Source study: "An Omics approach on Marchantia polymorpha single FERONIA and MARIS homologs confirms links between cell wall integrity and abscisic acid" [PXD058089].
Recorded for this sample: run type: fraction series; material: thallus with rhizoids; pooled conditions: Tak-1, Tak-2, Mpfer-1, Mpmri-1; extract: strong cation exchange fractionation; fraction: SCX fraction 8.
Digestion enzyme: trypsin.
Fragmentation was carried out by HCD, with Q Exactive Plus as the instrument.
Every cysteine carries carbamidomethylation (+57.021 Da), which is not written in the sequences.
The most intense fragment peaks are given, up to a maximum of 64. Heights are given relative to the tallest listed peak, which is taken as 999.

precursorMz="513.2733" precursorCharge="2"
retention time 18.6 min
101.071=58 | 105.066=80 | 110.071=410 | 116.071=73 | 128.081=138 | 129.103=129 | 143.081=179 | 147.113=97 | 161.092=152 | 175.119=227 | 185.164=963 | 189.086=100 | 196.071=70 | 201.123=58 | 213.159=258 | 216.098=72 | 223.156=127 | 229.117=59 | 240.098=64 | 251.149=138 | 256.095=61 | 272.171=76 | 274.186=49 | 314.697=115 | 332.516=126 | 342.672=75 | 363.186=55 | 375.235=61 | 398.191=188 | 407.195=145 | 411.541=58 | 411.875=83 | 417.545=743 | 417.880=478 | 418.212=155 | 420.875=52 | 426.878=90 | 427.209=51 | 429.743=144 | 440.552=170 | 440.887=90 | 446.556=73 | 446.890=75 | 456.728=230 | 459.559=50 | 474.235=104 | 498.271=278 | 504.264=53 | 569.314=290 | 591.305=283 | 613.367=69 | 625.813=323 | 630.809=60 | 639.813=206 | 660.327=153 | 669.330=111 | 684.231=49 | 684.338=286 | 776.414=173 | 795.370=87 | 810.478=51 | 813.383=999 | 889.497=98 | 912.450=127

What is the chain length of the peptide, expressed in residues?
9 residues in total.

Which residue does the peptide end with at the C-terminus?
Arginine, written R.

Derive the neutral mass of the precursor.
1024.532 Da, from (m/z − 1.00728) × 2.

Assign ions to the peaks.
imm(H)	110.071
y1	175.119
a2	185.164
int(TV)	201.123
b2	213.159
int(VE)	229.117
y2	274.186
y6 2+	342.672
y3	375.235
y7-H2O 2+	398.191
y7 2+	407.195
y8 2+	456.728
p-H2O 2+	504.264
y5	569.314
y6	684.338
y7-H2O	795.370
y7	813.383
y8	912.450

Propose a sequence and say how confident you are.
LVEDGHTVR
Chance of being right: 0.99

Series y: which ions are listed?
y1, y2, y3, y5, y6, y7 and y8.